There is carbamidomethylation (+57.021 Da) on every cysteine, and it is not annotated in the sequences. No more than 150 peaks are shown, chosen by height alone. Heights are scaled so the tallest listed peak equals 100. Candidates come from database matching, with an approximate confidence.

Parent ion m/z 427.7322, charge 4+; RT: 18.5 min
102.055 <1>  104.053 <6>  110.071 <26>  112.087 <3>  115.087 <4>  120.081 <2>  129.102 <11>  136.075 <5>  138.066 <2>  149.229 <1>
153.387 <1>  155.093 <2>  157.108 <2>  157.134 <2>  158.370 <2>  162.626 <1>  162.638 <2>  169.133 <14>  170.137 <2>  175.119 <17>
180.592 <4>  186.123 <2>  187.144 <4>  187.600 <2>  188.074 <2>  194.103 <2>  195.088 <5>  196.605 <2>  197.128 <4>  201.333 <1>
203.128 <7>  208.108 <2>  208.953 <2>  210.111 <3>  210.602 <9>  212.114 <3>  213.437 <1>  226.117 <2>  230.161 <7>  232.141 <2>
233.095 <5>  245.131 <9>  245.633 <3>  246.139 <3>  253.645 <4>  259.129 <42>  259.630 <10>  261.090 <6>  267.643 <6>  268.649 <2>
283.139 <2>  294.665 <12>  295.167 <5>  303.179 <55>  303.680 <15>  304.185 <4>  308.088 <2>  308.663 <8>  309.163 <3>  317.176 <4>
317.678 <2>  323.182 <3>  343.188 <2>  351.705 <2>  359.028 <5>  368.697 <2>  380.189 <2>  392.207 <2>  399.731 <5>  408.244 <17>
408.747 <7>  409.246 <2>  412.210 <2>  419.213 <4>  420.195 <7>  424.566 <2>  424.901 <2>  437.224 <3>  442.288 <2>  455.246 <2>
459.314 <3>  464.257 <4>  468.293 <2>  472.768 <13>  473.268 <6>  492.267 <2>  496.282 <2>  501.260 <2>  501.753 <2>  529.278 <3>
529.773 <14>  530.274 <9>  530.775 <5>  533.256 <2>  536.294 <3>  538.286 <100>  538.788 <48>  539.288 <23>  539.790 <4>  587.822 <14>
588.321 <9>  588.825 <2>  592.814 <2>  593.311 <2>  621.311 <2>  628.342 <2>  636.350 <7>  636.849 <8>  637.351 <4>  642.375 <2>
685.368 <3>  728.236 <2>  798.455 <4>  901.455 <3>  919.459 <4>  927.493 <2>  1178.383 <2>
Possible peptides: {"HGKNPVMELNEKRR": 0.99}
Mods: none
Formula: C71H122N26O21S
Calculated monoisotopic mass: 1706.8999 Da
Matched intensity: 69%
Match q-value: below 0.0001
Source protein: Interleukin enhancer-binding factor 3 (ILF3, Q12906)
Residues: 524-537
Species: Homo sapiens
Fragment matches:
175.119	y1+
459.314	y3+
230.161	y3++
351.705	y5++
408.244	y6++
472.768	y7++
538.286	y8++
587.822	y9++
636.350	y10++
424.566	y10+++
195.088	b2+
323.182	b3+
437.224	b4+
267.643	b5++
317.176	b6++
157.108	y1-H2O+
442.288	y3-NH3+
685.368	y5-NH3+
343.188	y5-NH3++
798.455	y6-NH3+
399.731	y6-NH3++
927.493	y7-NH3+
464.257	y7-NH3++
529.278	y8-H2O++
529.773	y8-NH3++
419.213	b4-H2O+
420.195	b4-NH3+
210.111	b4-H2O++
210.602	b4-NH3++
259.129	b5-NH3++
308.663	b6-NH3++
169.133	internal-PV-CO
186.123	internal-GK
197.128	internal-PV
233.095	internal-ME-CO
261.090	internal-ME
102.055	immonium E
104.053	immonium M
110.071	immonium H
112.087	immonium R-NH3
170.137	internal-PV-CO M+1
259.630	b5-NH3++ M+1
309.163	b6-NH3++ M+1
317.678	b6++ M+1
408.747	y6++ M+1
409.246	y6++ M+2
424.901	y10+++ M+1
473.268	y7++ M+1
530.274	y8-NH3++ M+1
530.775	y8-NH3++ M+2
538.788	y8++ M+1
539.288	y8++ M+2
539.790	y8++ M+3
588.321	y9++ M+1
588.825	y9++ M+2
636.849	y10++ M+1
637.351	y10++ M+2

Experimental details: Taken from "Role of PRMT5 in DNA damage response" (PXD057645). Sample source (organism): Homo sapiens. The study examines PRMT5, a symmetric arginine dimethyltransferase, and its interacting nuclear and mitochondrial proteins in human cells, and evaluates arginine methylation of these partners. The sample was digested using trypsin. Recorded with HCD fragmentation (instrument: Orbitrap Exploris 240).